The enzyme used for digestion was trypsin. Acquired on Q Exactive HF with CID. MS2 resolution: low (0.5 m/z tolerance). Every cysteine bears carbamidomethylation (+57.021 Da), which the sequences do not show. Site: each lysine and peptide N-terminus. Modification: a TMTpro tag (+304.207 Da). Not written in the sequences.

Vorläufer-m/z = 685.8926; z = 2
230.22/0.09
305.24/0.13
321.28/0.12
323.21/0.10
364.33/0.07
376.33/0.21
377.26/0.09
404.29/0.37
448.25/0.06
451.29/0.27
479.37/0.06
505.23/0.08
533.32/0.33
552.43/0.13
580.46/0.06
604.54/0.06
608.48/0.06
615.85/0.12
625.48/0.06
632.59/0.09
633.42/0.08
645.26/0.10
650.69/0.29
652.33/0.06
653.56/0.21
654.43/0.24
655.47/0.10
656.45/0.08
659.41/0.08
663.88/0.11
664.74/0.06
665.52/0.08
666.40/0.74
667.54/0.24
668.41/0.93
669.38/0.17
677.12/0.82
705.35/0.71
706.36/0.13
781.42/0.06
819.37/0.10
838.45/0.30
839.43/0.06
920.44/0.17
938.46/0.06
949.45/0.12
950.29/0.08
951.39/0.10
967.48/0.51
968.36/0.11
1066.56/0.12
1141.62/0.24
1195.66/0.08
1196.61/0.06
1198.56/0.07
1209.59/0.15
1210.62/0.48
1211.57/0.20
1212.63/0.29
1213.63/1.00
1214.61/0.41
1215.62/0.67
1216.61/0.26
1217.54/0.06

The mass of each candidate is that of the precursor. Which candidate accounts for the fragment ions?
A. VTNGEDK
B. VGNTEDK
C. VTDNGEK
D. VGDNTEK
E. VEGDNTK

Select E (VEGDNTK). How many b and y ions does each candidate match? 6 for A, 4 for B, 7 for C, 5 for D and 11 for E.

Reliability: 0.99
What each peak is: 376.33 [a1], 404.29 [b1], 451.29 [y1], 505.23 [a2], 533.32 [b2], 552.43 [y2], 666.40 [y3], 667.54 [y3 iso1], 677.12 [precursor-H2O^2+], 705.35 [b4], 706.36 [b4 iso1], 781.42 [y4], 819.37 [b5], 838.45 [y5], 839.43 [y5 iso1], 920.44 [b6], 949.45 [y6-H2O], 950.29 [y6-H2O iso1], 967.48 [y6], 968.36 [y6 iso1]